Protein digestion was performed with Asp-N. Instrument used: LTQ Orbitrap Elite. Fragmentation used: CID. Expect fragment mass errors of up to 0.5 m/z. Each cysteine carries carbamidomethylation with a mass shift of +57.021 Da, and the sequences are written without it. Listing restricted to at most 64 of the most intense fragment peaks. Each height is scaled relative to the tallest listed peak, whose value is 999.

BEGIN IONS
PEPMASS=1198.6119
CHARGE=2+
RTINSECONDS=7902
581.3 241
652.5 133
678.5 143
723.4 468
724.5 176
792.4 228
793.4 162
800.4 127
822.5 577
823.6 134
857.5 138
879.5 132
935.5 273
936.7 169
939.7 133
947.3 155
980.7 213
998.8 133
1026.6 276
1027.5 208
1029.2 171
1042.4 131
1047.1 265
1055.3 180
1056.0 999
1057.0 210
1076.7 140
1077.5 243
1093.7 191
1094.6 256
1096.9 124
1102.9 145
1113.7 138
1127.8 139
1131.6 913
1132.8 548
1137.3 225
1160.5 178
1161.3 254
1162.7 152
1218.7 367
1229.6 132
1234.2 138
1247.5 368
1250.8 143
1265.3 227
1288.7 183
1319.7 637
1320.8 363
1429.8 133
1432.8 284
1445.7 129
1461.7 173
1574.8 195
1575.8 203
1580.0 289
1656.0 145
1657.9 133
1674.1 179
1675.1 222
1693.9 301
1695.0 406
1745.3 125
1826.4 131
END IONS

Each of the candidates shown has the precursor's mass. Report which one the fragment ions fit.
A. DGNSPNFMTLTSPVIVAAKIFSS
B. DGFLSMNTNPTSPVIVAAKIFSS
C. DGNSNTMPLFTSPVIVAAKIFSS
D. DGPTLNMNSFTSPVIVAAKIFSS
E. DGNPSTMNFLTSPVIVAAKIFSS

E; DGNPSTMNFLTSPVIVAAKIFSS.

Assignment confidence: very high, 99%
Assignments: 581.3 (y5), 723.4 (y7), 724.5 (y7 M+1), 822.5 (y8), 823.6 (y8 M+1), 935.5 (y9), 936.7 (y9 M+1), 947.3 (b9-NH3), 1056.0 (y20 2+), 1077.5 (b10), 1113.7 (y11-H2O), 1131.6 (y11), 1160.5 (b11-H2O), 1218.7 (y12), 1247.5 (b12-H2O), 1319.7 (y13), 1320.8 (y13 M+1), 1432.8 (y14), 1461.7 (b14), 1574.8 (b15), 1575.8 (b15 M+1), 1580.0 (y15), 1693.9 (y16)